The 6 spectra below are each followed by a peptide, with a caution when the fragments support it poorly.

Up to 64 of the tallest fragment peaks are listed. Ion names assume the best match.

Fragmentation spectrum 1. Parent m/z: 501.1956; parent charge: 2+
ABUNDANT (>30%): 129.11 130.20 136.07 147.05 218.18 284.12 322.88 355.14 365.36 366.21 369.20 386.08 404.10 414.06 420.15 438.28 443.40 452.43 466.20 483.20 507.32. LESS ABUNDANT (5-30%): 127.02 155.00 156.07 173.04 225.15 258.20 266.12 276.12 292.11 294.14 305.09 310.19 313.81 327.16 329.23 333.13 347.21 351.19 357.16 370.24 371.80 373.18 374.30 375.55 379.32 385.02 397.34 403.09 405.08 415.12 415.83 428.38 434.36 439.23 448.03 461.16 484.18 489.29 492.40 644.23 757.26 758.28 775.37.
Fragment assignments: 147.05: y1, 284.12: y2, 438.28: y4, 371.80: y6(2+), 173.04: b2, 129.11: y1-H2O, 266.12: y2-H2O, 507.32: y5-H3PO4, 644.23: y6-H3PO4, 366.21: y7-H3PO4(2+), 155.00: b2-H2O, 466.20: b5-H3PO4, 757.26: b8-H3PO4, 452.43: p-H3PO4(2+), 492.40: p-H2O(2+), 439.23: y4+i
Likeliest peptide: GDSHS[+79.9663]PGHK
Certainty: 0.85
Alternatives: GDS[+79.9663]HSPGHK (confidence 0.15)
Too few site-determining ions to place the modification firmly.
Mods: phosphorylation on S5
Formula: C37H57N14O17P
Taxon: Mus musculus

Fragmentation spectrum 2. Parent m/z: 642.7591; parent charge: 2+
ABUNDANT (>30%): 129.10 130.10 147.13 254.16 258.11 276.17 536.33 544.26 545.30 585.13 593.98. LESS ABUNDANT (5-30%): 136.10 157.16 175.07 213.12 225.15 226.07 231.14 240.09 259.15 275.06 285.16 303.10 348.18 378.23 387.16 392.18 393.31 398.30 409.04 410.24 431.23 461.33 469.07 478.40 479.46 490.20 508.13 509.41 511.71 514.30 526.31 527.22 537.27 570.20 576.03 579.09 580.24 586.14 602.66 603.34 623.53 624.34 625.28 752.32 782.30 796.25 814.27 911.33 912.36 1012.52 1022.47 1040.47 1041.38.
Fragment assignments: 147.13: y1, 276.17: y2, 254.16: b2, 508.13: b4, 258.11: y2-H2O, 387.16: y3-H2O, 410.24: b4-H3PO4, 490.20: b4-H2O, 782.30: b8-H3PO4, 911.33: b9-H3PO4, 1040.47: b10-H3PO4, 129.10: a1, 226.07: a2, 593.98: p-H3PO4(2+)
Likeliest peptide: RPS[+79.9663]SGGEEEEK
Certainty: 0.50
Alternatives: RPSS[+79.9663]GGEEEEK (confidence 0.50)
Too few site-determining ions to place the modification firmly.
Taxon: Mus musculus

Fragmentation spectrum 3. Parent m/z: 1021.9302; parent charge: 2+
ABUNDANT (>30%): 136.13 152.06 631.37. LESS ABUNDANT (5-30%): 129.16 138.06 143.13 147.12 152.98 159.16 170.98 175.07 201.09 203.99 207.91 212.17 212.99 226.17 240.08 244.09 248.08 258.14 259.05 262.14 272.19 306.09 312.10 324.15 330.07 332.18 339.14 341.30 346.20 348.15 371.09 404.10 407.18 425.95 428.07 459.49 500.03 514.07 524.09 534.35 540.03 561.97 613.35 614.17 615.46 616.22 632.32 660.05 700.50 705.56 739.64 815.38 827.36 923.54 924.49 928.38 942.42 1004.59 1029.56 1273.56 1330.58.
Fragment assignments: 175.07: y1, 262.14: y2, 534.35: y5, 631.37: y6, 170.98: b2, 258.14: b3, 615.46: b6, 244.09: y2-H2O, 613.35: y6-H2O, 700.50: y7-H3PO4, 815.38: y8-H3PO4, 928.38: y9-H3PO4, 1029.56: y10-H3PO4, 1273.56: y12-H3PO4, 1330.58: y13-H3PO4, 923.54: y18-H3PO4(2+), 240.08: b3-H2O, 339.14: b4-H2O, 143.13: a2, 632.32: y6+i
Likeliest peptide: VASVEEGDETLDS[+79.9663]PGSQSR
Certainty: 0.98
Mods: phosphorylation on S13
Formula: C78H128N23O39P
Taxon: Mus musculus

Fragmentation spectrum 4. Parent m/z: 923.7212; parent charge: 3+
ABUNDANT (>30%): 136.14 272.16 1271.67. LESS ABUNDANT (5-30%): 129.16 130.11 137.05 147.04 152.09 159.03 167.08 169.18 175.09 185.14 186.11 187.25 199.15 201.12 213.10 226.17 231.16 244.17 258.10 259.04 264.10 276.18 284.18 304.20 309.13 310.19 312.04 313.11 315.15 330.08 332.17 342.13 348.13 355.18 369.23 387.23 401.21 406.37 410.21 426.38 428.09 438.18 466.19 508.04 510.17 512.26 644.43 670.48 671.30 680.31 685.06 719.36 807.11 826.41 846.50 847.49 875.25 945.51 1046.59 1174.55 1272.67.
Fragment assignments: 175.09: y1, 272.16: y2, 401.21: y3, 201.12: y3(2+), 644.43: y5, 846.50: y7, 945.51: y8, 1046.59: y9, 1174.55: y11, 1271.67: y12, 685.06: y13(2+), 315.15: b3, 719.36: b7, 826.41: b16(2+), 169.18: b2-NH3, 355.18: b4-NH3, 1272.67: y12+i
Likeliest peptide: ANEGAEFQAEDAS[+79.9663]PPGATVCVQDEPR selected as M+1
Certainty: 0.99
Mods: phosphorylation on S13
Formula: C111H171N32O47PS
Taxon: Mus musculus

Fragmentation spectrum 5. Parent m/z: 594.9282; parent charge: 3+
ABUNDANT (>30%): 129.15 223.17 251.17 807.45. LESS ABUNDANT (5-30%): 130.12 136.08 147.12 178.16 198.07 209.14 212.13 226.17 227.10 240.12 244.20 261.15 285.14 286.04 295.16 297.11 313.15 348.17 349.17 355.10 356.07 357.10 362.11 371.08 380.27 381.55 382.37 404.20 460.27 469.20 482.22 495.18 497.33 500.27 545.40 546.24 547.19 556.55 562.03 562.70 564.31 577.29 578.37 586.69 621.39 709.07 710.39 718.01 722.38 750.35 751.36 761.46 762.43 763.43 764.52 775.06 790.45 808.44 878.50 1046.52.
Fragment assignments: 147.12: y1, 261.15: y2, 348.17: y3, 710.39: y6, 807.45: y7, 404.20: y7(2+), 251.17: b2, 380.27: b3, 129.15: y1-H2O, 1046.52: y9-H2O, 564.31: b5-H3PO4, 750.35: b7-H3PO4, 545.40: b10-H3PO4(2+), 223.17: a2, 495.18: b4 or y4, 808.44: y7+i
Likeliest peptide: HIEDS[+79.9663]GEKPNTFSNK
Certainty: 0.99
Mods: phosphorylation on S5
Formula: C72H112N21O30P
Taxon: Mus musculus

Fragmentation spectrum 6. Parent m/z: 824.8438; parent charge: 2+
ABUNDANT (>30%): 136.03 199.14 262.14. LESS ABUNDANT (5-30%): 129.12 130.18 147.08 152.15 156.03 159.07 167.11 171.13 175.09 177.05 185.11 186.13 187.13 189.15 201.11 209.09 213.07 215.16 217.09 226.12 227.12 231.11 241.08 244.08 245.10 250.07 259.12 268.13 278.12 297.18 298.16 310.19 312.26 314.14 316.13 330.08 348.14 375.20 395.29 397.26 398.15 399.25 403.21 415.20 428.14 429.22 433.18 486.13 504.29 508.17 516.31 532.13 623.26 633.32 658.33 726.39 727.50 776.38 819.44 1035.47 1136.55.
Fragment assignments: 147.08: y1, 262.14: y2, 375.20: y3, 504.29: y4, 633.32: y5, 819.44: y6, 1035.47: y8, 1136.55: y9, 199.14: b2, 129.12: y1-H2O, 245.10: y2-NH3, 268.13: b3-H3PO4, 348.14: b3-H2O, 415.20: b4-H3PO4, 516.31: b5-H3PO4, 171.13: a2, 159.07: W immonium
Likeliest peptide: TPS[+79.9663]FTSEWEEIDK
Certainty: 0.70
Alternatives: T[+79.9663]PSFTSEWEEIDK (confidence 0.20); TPSFT[+79.9663]SEWEEIDK (confidence 0.10)
Too few site-determining ions to place the modification firmly.
Taxon: Mus musculus

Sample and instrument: This one is from Mus musculus. The instrument in this experiment was Orbitrap Fusion Lumos. MS2 resolution: low (0.5 m/z tolerance).